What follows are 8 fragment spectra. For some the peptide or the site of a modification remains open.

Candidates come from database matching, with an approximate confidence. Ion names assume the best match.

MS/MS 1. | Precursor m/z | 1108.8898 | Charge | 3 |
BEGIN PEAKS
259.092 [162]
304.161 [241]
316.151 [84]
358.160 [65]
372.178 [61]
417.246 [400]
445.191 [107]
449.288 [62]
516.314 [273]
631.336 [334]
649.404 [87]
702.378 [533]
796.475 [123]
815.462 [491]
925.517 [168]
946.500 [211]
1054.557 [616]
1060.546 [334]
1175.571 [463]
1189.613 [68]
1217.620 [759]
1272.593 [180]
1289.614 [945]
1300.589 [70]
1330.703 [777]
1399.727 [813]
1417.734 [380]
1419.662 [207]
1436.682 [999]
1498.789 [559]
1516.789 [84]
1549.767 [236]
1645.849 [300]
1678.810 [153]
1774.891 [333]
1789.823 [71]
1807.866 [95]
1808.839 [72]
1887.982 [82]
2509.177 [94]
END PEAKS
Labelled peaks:
ion	m/z
int(EE)	259.092
y_2	304.161
int(SVE)	316.151
int(VEE)	358.160
int(EEL)	372.178
y_3	417.246
int(SVEE)	445.191
b_4	449.288
y_4	516.314
y_5	631.336
b_6	649.404
y_6	702.378
b_7	796.475
y_7	815.462
b_8	925.517
y_8	946.500
b_9	1054.557
y_9	1060.546
y_10	1175.571
b_10	1217.620
y_11-17	1272.593
y_11	1289.614
b_11	1330.703
b_12-18	1399.727
b_12	1417.734
y_12-17	1419.662
y_12	1436.682
b_13-18	1498.789
y_13	1549.767
b_14	1645.849
y_14	1678.810
b_15	1774.891
y_15	1807.866
b_16	1887.982
b_21	2509.177
What it could be:
1) VIVHSLFEEYLSVEELFNDNMLADVIER at M+1 (99%)
Monoisotopic mass: 3322.6431 Da
Matched intensity: 97%
Cleavages seen: 22 of 27

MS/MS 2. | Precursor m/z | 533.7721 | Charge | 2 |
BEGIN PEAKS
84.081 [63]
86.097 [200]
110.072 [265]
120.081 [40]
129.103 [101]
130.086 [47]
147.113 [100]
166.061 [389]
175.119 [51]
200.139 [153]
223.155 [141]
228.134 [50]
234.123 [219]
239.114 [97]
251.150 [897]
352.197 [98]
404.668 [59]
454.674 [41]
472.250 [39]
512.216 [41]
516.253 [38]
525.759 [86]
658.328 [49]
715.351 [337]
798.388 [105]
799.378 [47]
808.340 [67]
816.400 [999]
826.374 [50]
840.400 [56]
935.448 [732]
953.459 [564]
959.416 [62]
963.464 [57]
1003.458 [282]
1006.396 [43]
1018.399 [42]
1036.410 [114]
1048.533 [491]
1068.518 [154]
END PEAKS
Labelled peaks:
ion	m/z
imm L/I	86.097
imm H	110.072
y_1	175.119
a_2	223.155
int(HT)	239.114
b_2	251.150
b_3	352.197
y_4	472.250
y_5	658.328
y_6	715.351
y_7-18	798.388
y_7-17	799.378
y_7	816.400
y_8-18	935.448
y_8	953.459
What it could be:
1) IHTGWLD[Dehydrated]SR (75%)
2) IHTGWLDS[Dehydrated]R (10%)
3) another sequence or form (15%)

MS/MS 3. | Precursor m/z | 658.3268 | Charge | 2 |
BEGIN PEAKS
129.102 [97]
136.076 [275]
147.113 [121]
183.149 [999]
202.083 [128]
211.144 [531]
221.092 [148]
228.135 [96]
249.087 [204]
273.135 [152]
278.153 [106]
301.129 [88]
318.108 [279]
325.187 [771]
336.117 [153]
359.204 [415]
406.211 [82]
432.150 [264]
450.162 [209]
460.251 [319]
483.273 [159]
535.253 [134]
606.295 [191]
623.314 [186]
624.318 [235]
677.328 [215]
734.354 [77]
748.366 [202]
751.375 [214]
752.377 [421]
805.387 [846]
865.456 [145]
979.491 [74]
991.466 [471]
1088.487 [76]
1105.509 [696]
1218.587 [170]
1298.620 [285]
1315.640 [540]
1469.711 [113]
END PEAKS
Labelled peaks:
ion	m/z
y_1-18	129.102
y_1	147.113
a_2	183.149
b_2	211.144
int(LN)	228.135
int(NW-28)	273.135
y_2	278.153
int(NW)	301.129
b_3	325.187
y_3	406.211
y_4	535.253
y_5	606.295
y_6	677.328
y_7	748.366
y_8	805.387
y_9	991.466
y_10-17	1088.487
y_10	1105.509
y_11	1218.587
prec	1315.640
What it could be:
1) PLNWGAAAEQMK (99%)
Monoisotopic mass: 1314.6391 Da
Error: -0.0 ppm
Matched intensity: 60%
Cleavages seen: 11 of 11
Taxon: Arabidopsis thaliana

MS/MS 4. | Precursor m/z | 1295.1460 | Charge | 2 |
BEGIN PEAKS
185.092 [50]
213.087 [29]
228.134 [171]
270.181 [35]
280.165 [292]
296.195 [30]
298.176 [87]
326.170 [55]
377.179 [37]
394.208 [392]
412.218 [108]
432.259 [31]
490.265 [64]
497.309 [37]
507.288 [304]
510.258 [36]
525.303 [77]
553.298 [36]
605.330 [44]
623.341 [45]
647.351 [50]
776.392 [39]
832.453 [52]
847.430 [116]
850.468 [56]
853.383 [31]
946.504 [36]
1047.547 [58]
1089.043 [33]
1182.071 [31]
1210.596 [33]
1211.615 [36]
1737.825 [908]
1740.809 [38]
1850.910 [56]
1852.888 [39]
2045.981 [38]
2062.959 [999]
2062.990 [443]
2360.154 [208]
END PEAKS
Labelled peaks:
ion	m/z
int(PS)	185.092
int(PD)	213.087
b_2	228.134
int(PSI-18)	280.165
int(PSI)	298.176
int(IPD)	326.170
b_4-18	394.208
b_4	412.218
y_3	432.259
a_5	497.309
b_5-18	507.288
int(PSIPD)	510.258
b_5	525.303
b_6-17	605.330
int(PSIPDL)	623.341
y_5	647.351
y_6	776.392
b_8-18	832.453
y_7	847.430
b_8	850.468
y_8	946.504
y_9	1047.547
y_16	1737.825
y_17	1850.910
y_19	2062.990
y_22	2360.154
What it could be:
1) LNPSIPDLPGGGC[Carbamidomethyl]VYTVAESQWVK at M+2 (99%)
Monoisotopic mass: 2586.2788 Da
Matched intensity: 72%
Cleavages seen: 11 of 23

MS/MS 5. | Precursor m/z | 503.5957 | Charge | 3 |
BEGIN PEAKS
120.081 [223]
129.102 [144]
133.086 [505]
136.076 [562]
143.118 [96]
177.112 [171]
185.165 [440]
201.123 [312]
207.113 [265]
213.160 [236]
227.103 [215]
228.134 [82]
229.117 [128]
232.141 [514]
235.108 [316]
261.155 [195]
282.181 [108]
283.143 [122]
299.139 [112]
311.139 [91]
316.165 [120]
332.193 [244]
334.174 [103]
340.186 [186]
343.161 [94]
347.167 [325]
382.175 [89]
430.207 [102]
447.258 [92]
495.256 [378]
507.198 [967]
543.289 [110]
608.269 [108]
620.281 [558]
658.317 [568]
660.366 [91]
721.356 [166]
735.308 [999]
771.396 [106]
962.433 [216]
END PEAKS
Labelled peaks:
ion	m/z
imm F	120.081
a_2	185.165
int(ID-28)	201.123
int(SF-28)	207.113
b_2	213.160
int(GGI)	228.134
int(ID)	229.117
y_2	232.141
int(SF)	235.108
b_3-18	282.181
int(VSF-18)	316.165
int(VSF)	334.174
int(GGID)	343.161
y_3	347.167
b_4	447.258
y_4	507.198
y_5	620.281
b_7	660.366
y_6	735.308
y_9	962.433
What it could be:
1) IVSFVGGIDLC[Carbamidomethyl]DGR at M+1 (45%)
2) IVSFVGGLDLC[Carbamidomethyl]DGR at M+1 (45%)

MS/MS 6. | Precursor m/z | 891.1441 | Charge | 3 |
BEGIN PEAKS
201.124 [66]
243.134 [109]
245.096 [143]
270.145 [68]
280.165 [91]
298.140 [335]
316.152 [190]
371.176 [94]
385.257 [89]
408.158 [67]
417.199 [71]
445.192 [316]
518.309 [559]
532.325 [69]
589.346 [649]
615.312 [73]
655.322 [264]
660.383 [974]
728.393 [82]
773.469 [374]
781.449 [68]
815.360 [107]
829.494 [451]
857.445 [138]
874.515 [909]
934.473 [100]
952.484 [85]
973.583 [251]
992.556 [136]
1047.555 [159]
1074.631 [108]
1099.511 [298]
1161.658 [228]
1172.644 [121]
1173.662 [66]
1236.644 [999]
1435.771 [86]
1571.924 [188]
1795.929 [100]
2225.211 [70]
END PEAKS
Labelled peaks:
ion	m/z
int(SL)	201.124
int(LE)	243.134
b_3-18	298.140
b_3	316.152
int(PC[Carbamidomethyl]L)	371.176
a_4	417.199
b_4	445.192
y_4	518.309
y_5	589.346
int(PC[Carbamidomethyl]LGNL)	655.322
y_6	660.383
y_7	773.469
b_7	815.360
y_8	874.515
y_9	973.583
y_10	1074.631
b_10	1099.511
y_11	1161.658
y_15	1571.924
What it could be:
1) DSLEPC[Carbamidomethyl]LGNLPLSLSTVTLAAPVFR at M+1 (99%)
Monoisotopic mass: 2669.4098 Da
Matched intensity: 65%
Cleavages seen: 12 of 24

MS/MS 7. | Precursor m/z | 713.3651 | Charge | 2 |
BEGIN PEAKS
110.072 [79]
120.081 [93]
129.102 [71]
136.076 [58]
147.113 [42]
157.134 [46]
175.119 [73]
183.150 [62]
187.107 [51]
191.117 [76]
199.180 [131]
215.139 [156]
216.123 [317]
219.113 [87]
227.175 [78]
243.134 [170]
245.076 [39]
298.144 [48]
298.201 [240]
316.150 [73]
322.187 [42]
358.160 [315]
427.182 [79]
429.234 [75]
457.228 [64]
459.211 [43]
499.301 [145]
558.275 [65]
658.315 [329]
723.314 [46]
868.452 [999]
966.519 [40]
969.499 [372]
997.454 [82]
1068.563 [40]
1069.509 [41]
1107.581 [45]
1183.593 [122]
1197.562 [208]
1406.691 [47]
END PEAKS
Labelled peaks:
ion	m/z
y_1	175.119
a_2	215.139
b_2	243.134
int(ED)	245.076
int(DVT)	316.150
b_3	358.160
a_4	429.234
b_4	457.228
b_5	558.275
y_6	658.315
y_8	868.452
b_9	966.519
y_9	969.499
y_10	1068.563
y_11	1183.593
What it could be:
1) IEDVTPIPTD[Dehydrated]STR (60%)
2) IEDVTPIPTDST[Dehydrated]R (10%)
3) IEDVTPIPT[Dehydrated]DSTR (10%)
4) IEDVTPIPTDS[Dehydrated]TR (10%)

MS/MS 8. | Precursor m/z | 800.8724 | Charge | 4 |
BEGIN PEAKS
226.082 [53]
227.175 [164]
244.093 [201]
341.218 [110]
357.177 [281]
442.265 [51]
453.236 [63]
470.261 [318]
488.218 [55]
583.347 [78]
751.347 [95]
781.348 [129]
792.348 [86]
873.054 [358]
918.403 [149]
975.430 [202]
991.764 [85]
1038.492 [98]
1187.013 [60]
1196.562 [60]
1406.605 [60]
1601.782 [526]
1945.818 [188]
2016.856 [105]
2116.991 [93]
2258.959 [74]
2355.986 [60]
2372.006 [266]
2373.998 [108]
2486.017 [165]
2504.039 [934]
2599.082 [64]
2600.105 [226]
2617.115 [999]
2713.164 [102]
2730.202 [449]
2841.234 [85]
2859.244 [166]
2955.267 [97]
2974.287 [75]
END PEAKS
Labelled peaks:
ion	m/z
int(NE-18)	226.082
b_2	227.175
int(NE)	244.093
b_3	341.218
int(LNE)	357.177
a_4	442.265
b_4-17	453.236
b_4	470.261
y_10^2	488.218
b_5	583.347
y_8	781.348
y_26^3	873.054
y_9	918.403
y_10	975.430
y_29^3	991.764
y_24^2	1187.013
y_15	1406.605
b_14-18	1601.782
y_20	1945.818
y_21	2016.856
y_23	2258.959
y_24-17	2355.986
y_25-18	2486.017
y_25	2504.039
y_26-18	2599.082
y_26-17	2600.105
y_26	2617.115
y_27-17	2713.164
y_27	2730.202
y_28-18	2841.234
y_28	2859.244
y_29-18	2955.267
What it could be:
1) ILNEILMNNQAHNNSSGGSMVGHGSFGNDGK at M+1 (90%)
Monoisotopic mass: 3198.4571 Da
Matched intensity: 88%
Cleavages seen: 13 of 30

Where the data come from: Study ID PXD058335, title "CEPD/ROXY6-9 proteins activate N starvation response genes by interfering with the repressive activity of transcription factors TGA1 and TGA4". The sample comes from Arabidopsis thaliana. The digest was prepared with trypsin. Measured on Q Exactive HF. Fragment m/z values are singly charged equivalents where a charge could be assigned, and as recorded otherwise.